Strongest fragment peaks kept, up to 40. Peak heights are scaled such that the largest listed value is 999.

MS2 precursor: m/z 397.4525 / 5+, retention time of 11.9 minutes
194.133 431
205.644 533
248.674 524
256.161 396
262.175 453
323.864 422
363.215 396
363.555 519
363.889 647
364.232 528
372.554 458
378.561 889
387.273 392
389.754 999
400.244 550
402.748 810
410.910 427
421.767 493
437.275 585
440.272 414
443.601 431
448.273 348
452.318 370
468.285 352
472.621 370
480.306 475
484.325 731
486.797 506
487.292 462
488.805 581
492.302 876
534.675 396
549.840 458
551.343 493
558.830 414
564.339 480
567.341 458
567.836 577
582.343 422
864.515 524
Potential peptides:
  ARRIAPRPASGPIRPIVR	90%
Intensity explained: 34%
Cleavages seen: 6 of 17
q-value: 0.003
Stretches of unproven order: A1-A5, R7-G11, I13-R14, I16-R18
Annotation: 378.56 (b11+++) | 402.75 (b7-NH3++) | 484.33 (y4) | 488.81 (y9-H2O++) | 486.80 (b9-NH3++) | 551.34 (b5-NH3) | 480.31 (b4-NH3) | 567.34 (b11++) | 410.91 (b12+++) | 440.27 (y12+++) | 558.83 (b11-NH3++) | 387.27 (y3) | 472.62 (y13+++)

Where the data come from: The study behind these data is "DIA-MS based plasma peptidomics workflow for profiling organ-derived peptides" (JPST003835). Organism(s): Mus musculus. Prep note: protease digestion skipped. Instrument = timsTOF HT.